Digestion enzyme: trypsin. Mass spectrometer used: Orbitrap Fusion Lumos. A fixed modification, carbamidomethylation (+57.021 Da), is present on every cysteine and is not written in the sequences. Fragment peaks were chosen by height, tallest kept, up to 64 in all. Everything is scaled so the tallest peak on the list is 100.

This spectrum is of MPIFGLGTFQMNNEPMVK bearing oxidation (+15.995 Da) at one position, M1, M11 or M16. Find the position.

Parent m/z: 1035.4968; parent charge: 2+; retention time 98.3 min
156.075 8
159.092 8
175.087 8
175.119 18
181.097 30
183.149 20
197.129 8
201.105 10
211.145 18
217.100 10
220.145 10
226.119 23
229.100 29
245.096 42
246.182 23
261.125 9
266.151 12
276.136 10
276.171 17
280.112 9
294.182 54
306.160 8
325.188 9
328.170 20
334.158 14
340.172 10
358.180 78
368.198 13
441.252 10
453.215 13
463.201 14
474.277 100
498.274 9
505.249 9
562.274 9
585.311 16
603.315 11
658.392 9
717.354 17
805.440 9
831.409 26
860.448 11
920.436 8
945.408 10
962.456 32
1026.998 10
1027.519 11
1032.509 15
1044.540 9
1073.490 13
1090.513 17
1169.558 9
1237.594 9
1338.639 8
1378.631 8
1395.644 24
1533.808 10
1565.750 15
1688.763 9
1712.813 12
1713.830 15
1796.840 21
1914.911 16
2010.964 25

M1 carries the modification: M(ox)PIFGLGTFQMNNEPMVK. Placement on M1 fits b2 at 245.096, b3 at 358.180 and y8 at 962.456; placement on M11 does not. b2 at 245.096, b3 at 358.180 and y4 at 474.277 will fit M1 but will not fit M16.

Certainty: confident
Peak identities: 246.182 is y2, 474.277 is y4, 603.315 is y5, 717.354 is y6, 831.409 is y7, 962.456 is y8, 1090.513 is y9, 1237.594 is y10, 1338.639 is y11, 1395.644 is y12, 1565.750 is y14, 1712.813 is y15, 245.096 is b2, 358.180 is b3, 505.249 is b4, 562.274 is b5, 585.311 is y5-H2O, 945.408 is y8-NH3, 1073.490 is y9-NH3, 1378.631 is y12-NH3, 181.097 is b2-CH4SO, 294.182 is b3-CH4SO, 340.172 is b3-H2O, 441.252 is b4-CH4SO, 498.274 is b5-CH4SO, 217.100 is a2, 1026.998 is precursor-NH3++, 183.149 is int. PI-CO, 201.105 is int. PM-CO, 211.145 is int. PI, 229.100 is int. PM, 276.136 is int. FQ, 328.170 is int. PMV, 1713.830 is y15 M+1